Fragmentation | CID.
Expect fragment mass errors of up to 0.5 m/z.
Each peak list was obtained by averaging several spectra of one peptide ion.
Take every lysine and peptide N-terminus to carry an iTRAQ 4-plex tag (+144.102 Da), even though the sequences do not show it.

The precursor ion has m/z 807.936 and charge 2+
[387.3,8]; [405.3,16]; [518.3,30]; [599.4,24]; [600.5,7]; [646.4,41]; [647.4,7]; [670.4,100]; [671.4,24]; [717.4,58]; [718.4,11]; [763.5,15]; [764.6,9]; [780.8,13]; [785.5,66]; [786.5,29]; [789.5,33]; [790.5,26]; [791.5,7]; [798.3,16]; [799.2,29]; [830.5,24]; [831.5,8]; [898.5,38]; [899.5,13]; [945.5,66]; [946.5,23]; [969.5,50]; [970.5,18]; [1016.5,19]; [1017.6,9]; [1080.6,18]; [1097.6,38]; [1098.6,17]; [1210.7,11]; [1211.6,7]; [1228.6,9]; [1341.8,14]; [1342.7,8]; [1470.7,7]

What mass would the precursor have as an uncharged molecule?
First m/z − 1.00728, then × 2: 1613.857 Da.

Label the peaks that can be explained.
387.3 is y(3) | 405.3 is b(2) | 518.3 is b(3) | 599.4 is y(5) | 600.5 is y(5) iso1 | 646.4 is b(4) | 647.4 is b(4) iso1 | 670.4 is y(6) | 717.4 is b(5) | 718.4 is b(5) iso1 | 785.5 is y(7) | 786.5 is y(7) iso1 | 799.2 is p-18^2 | 830.5 is b(6) | 831.5 is b(6) iso1 | 898.5 is y(8) | 899.5 is y(8) iso1 | 945.5 is b(7) | 946.5 is b(7) iso1 | 969.5 is y(9) | 970.5 is y(9) iso1 | 1016.5 is b(8) | 1017.6 is b(8) iso1 | 1080.6 is y(10)-17 | 1097.6 is y(10) | 1098.6 is y(10) iso1 | 1210.7 is y(11) or b(10)-18 | 1228.6 is b(10) | 1341.8 is y(12) or b(11)

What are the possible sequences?
EMIQAIDAPDIVR [99%]

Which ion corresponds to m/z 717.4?
m/z 717.4 is due to b(5), that is, the first 5 residues (EMIQA), charge 1+.

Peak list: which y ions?
y3, y5, y6, y7, y8, y9 and y10.

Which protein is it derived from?
Probable plastid-lipid-associated protein 8, chloroplastic (PAP8, Q941D3), residues 146 to 158.

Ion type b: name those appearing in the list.
b2, b3, b4, b5, b6, b7, b8 and b10.